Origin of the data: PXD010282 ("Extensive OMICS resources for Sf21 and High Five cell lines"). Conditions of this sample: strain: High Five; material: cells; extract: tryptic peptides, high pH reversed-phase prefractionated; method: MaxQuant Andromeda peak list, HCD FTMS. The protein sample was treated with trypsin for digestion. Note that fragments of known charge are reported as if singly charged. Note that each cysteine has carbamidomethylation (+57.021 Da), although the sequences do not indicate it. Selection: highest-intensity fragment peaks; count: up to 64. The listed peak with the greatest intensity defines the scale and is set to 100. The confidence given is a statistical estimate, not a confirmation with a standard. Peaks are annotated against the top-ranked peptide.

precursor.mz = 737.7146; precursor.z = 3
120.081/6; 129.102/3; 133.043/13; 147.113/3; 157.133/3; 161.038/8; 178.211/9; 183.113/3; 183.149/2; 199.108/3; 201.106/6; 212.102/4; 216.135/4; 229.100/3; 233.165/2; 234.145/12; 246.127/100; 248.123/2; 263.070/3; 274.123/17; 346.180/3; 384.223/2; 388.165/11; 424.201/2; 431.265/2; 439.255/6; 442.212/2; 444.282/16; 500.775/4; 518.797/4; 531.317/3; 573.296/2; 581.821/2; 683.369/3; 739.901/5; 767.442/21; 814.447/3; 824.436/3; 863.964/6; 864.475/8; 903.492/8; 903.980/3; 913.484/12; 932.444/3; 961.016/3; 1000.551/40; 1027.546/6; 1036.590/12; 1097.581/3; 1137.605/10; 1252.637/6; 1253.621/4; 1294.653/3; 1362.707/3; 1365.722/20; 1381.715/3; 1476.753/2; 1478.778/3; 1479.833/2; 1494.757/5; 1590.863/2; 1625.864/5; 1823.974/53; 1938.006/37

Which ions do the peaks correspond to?
120.081 is imm(F); 129.102 is y1-H2O; 133.043 is a1; 147.113 is y1; 199.108 is PT internal; 212.102 is NP internal; 216.135 is y2-H2O; 234.145 is y2; 246.127 is a2; 274.123 is b2; 388.165 is b3; 444.282 is y4; 500.775 is y9^2+; 531.317 is y5; 683.369 is y12^2+; 739.901 is y13^2+; 863.964 is y15^2+; 903.492 is y8; 903.980 is y16-NH3^2+; 1000.551 is y9; 1137.605 is y10; 1252.637 is y11; 1365.722 is y12; 1625.864 is y14; 1823.974 is y16; 1938.006 is y17

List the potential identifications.
#1 CINPTFILDHPQIMSPLSK: 0.99